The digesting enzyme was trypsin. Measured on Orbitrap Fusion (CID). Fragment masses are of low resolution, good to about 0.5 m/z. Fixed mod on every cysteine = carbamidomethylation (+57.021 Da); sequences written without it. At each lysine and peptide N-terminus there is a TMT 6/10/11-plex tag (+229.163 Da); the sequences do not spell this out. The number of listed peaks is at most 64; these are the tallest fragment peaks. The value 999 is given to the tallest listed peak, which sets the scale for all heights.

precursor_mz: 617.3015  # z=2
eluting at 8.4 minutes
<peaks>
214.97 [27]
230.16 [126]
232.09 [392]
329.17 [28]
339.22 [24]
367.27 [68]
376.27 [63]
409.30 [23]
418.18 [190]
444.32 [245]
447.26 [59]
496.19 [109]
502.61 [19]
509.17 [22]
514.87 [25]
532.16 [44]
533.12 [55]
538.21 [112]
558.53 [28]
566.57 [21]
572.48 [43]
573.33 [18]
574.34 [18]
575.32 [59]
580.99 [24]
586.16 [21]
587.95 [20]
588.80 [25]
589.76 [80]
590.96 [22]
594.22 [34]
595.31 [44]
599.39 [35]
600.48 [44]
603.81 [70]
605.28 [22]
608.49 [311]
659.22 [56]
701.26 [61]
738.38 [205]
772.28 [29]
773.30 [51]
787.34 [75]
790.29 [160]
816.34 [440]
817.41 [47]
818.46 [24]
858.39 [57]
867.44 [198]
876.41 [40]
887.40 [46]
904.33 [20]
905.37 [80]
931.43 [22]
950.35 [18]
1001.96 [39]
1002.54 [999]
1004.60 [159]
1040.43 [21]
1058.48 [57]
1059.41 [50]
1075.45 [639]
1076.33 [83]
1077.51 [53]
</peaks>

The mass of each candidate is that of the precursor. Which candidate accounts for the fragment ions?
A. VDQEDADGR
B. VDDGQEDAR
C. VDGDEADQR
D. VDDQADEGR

Candidate A.

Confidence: 99%
Fragment ions: 1002.54 is b7+, 816.34 is b5+, 232.09 is y2+, 608.49 is precursor-H2O++, 444.32 is b2+, 418.18 is y4+, 790.29 is y7+, 905.37 is y8+, 701.26 is b4+, 533.12 is y5+, 773.30 is y7-NH3+, 1059.41 is b8+, 817.41 is b5+ 13C, 772.28 is y7-H2O+